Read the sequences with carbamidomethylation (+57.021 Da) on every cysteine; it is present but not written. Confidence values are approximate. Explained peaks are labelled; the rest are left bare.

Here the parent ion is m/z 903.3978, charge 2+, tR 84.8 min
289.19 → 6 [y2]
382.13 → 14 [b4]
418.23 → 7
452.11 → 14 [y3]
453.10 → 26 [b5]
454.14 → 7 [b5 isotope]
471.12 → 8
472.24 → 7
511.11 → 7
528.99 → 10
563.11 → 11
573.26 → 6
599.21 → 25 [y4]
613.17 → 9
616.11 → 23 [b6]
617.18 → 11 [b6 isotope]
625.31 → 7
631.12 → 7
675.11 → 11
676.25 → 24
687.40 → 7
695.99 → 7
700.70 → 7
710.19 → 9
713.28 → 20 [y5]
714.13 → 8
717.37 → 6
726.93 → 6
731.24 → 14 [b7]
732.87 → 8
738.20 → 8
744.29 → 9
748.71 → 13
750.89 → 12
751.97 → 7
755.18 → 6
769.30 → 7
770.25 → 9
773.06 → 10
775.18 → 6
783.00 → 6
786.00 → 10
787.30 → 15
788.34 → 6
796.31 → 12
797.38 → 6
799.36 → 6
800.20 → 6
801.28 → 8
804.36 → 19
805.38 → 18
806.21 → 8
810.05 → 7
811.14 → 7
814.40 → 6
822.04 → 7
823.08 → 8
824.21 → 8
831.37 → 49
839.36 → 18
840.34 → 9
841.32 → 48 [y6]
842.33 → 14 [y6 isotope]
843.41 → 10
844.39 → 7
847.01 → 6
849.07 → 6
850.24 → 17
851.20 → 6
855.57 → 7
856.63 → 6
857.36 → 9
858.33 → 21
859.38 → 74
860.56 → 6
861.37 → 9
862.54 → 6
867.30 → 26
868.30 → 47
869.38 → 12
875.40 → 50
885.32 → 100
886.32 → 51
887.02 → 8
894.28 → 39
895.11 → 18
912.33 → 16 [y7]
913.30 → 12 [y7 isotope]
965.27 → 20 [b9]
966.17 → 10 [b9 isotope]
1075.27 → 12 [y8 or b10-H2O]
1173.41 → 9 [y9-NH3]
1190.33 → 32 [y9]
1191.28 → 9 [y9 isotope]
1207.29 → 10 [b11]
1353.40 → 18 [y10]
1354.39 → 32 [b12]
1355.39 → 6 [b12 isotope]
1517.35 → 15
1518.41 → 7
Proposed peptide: (pyro)-QAQAAYDYAQNFYNR - firm
Mods: cyclisation to pyroglutamate on the N-terminus
Elemental formula: C81H108N22O26
Error: +0.3 ppm
Share of listed intensity explained: 28%
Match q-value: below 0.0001
From protein: UPF0194 membrane protein YbhG (ybhG, Q8X7Y9)
Protein positions: 119-133
Species: Escherichia coli
Order taken from the database: Q1-A4, N14-R15

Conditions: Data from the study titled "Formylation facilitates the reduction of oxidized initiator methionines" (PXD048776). Sample organism: Escherichia coli. Conditions of this sample: method: C18 nanoLC, Orbitrap Fusion Lumos, positive mode, DDA CID. Digestion of the proteins employed trypsin. Fragmented by CID. The fragment scans are low resolution (about ±0.5 m/z).